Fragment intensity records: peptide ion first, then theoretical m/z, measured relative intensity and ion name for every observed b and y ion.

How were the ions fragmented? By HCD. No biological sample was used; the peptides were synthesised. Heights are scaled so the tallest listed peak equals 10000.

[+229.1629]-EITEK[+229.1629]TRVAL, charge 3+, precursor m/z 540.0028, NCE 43
1259.788,465 [y9]
1146.704,930 [y8]
1045.657,465 [y7]
916.614,465 [y6]
708.435,698 [b8²⁺]
702.387,2559 [b4]
630.398,3721 [y9²⁺]
580.850,4187 [b6²⁺]
573.856,3953 [y8²⁺]
573.345,3257 [b3]
559.356,2094 [y5]
530.326,9536 [b5²⁺]
523.332,698 [y7²⁺]
472.297,6978 [b2]
458.811,1860 [y6²⁺]
458.309,1163 [y4]
359.213,10000 [b1]
203.139,2559 [y2]
132.102,3489 [y1]

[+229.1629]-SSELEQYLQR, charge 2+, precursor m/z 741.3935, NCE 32
1307.668,3501 [b9]
1179.609,4099 [b8]
1165.585,3701 [y9]
1078.553,1400 [y8]
1066.525,7100 [b7]
949.510,3601 [y7]
903.462,10000 [b6]
836.426,1600 [y6]
775.404,6802 [b5]
707.383,5298 [y5]
646.361,4199 [b4]
579.325,1000 [y4]
533.277,5698 [b3]
416.262,900 [y3]
404.234,1400 [b2]
317.202,3501 [b1]
303.178,1500 [y2]
175.119,7402 [y1]

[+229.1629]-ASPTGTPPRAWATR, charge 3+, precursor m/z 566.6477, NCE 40
1112.596,200 [y10]
954.527,500 [y8]
938.514,3000 [b8]
857.474,300 [y7]
841.462,2300 [b7]
762.412,1700 [b13²⁺]
744.409,3000 [b6]
711.888,600 [b12²⁺]
699.368,2000 [y13²⁺]
676.370,1100 [b11²⁺]
655.852,2000 [y12²⁺]
643.361,4299 [b5]
607.325,400 [y11²⁺]
604.320,2600 [y5]
586.340,1801 [b4]
547.811,800 [b9²⁺]
533.283,1000 [y4]
528.291,300 [y9²⁺]
477.767,2100 [y8²⁺]
429.241,300 [y7²⁺]
388.239,6401 [b2]
347.204,500 [y3]
301.207,3501 [b1]
276.167,500 [y2]
175.119,10000 [y1]

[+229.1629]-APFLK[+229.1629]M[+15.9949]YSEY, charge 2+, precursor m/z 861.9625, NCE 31
1422.718,5527 [y9]
1178.596,823 [y7]
1065.512,706 [y6]
1015.670,353 [b5]
771.426,3411 [b9²⁺]
711.862,2235 [y9²⁺]
706.904,1647 [b8²⁺]
663.388,1294 [b7²⁺]
658.413,1177 [b4]
581.857,823 [b6²⁺]
561.219,235 [y4]
545.328,941 [b3]
508.339,2000 [b5²⁺]
398.260,471 [b2]
301.207,10000 [b1]

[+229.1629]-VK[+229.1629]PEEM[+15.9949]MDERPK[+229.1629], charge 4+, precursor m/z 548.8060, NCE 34
753.860,159 [y10²⁺]
717.872,2856 [b8²⁺]
621.995,159 [y11³⁺]
594.839,159 [b6²⁺]
573.965,317 [b10³⁺]
521.321,476 [b5²⁺]
473.328,1270 [y2]
456.800,317 [b4²⁺]
379.740,10000 [y4²⁺]
343.752,635 [b2²⁺]
329.239,159 [b1]
315.218,635 [y3²⁺]
237.168,159 [y2²⁺]

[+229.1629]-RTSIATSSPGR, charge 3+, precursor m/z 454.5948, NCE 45
976.506,526 [y10]
875.458,526 [y9]
788.426,789 [y8]
758.472,921 [b5]
687.435,1053 [b4]
675.342,5527 [y7]
604.305,5923 [y6]
574.351,1316 [b3]
517.296,789 [b8²⁺]
503.257,6055 [y5]
473.780,2368 [b7²⁺]
430.264,2632 [b6²⁺]
386.271,921 [b1]
379.740,2106 [b5²⁺]
344.221,1316 [b4²⁺]
329.193,7896 [y3]
287.679,4343 [b3²⁺]
244.163,1184 [b2²⁺]
232.140,1316 [y2]
193.639,1710 [b1²⁺]
175.119,10000 [y1]
165.100,1316 [y3²⁺]

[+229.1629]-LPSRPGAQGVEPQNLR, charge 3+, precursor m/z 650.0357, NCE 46
1321.743,300 [b11]
1265.660,3000 [y12]
1192.700,200 [b10]
1168.607,900 [y11]
1111.585,600 [y10]
1040.548,800 [y9]
1036.610,100 [b8]
912.490,2500 [y8]
855.468,700 [y7]
830.952,200 [b14²⁺]
803.426,1200 [y15²⁺]
773.931,300 [b13²⁺]
756.400,1400 [y6]
711.384,200 [y13²⁺]
709.901,400 [b12²⁺]
683.440,200 [b4]
661.375,3899 [b11²⁺]
633.333,200 [y12²⁺]
627.357,10000 [y5]
596.854,2300 [b10²⁺]
547.319,4500 [b9²⁺]
530.305,700 [y4]
527.339,1200 [b3]
518.809,700 [b8²⁺]
454.779,500 [b7²⁺]
440.307,400 [b2]
419.261,200 [b6²⁺]
402.246,900 [y3]
343.254,9600 [b1]
342.224,300 [b4²⁺]
314.182,200 [y5²⁺]
288.203,1400 [y2]
175.119,7002 [y1]

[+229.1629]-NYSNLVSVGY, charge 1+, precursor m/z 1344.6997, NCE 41
1007.536,200 [b7]
920.504,600 [b6]
821.435,2500 [b5]
708.351,10000 [b4]
637.356,300 [y6]
594.308,4600 [b3]
507.276,3501 [b2]
344.213,6401 [b1]
239.103,100 [y2]
182.081,100 [y1]

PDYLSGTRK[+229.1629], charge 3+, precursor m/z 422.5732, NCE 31
777.478,200 [y5]
584.830,10000 [y8²⁺]
527.316,6802 [y7²⁺]
445.785,1801 [y6²⁺]
389.243,1400 [y5²⁺]
376.276,700 [y1]
376.150,400 [b3]
345.727,200 [y4²⁺]
213.087,1300 [b2]

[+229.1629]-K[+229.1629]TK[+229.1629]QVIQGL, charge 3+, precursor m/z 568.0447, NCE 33
786.016,1600 [b8²⁺]
757.505,3999 [b7²⁺]
693.476,10000 [b6²⁺]
636.934,10000 [b5²⁺]
587.400,3999 [b4²⁺]
523.370,2000 [b3²⁺]
430.266,400 [y4]
344.742,400 [b2²⁺]
317.182,2800 [y3]
294.218,1200 [b1²⁺]
189.123,2800 [y2]
132.102,2000 [y1]